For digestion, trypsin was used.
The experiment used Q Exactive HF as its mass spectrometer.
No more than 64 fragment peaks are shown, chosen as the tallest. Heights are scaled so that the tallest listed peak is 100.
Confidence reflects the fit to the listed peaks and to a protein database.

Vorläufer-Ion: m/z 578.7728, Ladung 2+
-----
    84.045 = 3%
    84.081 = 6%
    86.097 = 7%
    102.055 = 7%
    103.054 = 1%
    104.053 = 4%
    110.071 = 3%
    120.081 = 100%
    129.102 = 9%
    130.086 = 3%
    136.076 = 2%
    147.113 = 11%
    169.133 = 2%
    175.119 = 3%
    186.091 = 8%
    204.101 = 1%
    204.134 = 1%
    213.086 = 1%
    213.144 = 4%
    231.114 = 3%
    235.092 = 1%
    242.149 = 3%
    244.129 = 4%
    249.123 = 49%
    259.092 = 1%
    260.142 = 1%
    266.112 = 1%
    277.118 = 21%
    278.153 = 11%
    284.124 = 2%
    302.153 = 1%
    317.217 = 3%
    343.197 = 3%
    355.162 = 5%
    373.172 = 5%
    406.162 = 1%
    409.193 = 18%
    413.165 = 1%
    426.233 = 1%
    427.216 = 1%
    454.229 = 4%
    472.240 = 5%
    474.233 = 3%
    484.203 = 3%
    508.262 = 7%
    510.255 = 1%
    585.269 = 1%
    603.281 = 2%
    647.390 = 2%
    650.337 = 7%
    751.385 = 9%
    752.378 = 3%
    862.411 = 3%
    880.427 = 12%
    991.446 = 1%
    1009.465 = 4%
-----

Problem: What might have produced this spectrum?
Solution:
  FEETAAVMMK (99%)

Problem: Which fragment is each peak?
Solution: 120.08 [imm. F] | 249.12 [a2] | 277.12 [b2] | 409.19 [y3] | 880.43 [y8] | 278.15 [y2] | 147.11 [y1] | 129.10 [y1-18] | 751.39 [y7] | 508.26 [y4] | 102.06 [imm. E] | 650.34 [y6] | 84.08 [imm. K-17] | 373.17 [ETAA internal] | 244.13 [TAA internal] | 104.05 [imm. M] | 1009.47 [y9] | 343.20 [TAAV internal] | 242.15 [AAV internal] | 231.11 [VM internal] | 130.09 [y1-17] | 862.41 [y8-18] | 84.05 [imm. E-18] | 406.16 [b3] | 260.14 [y2-18] | 302.15 [AVM internal] | 259.09 [EE internal]

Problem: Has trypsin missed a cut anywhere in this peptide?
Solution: Missed cleavages: none.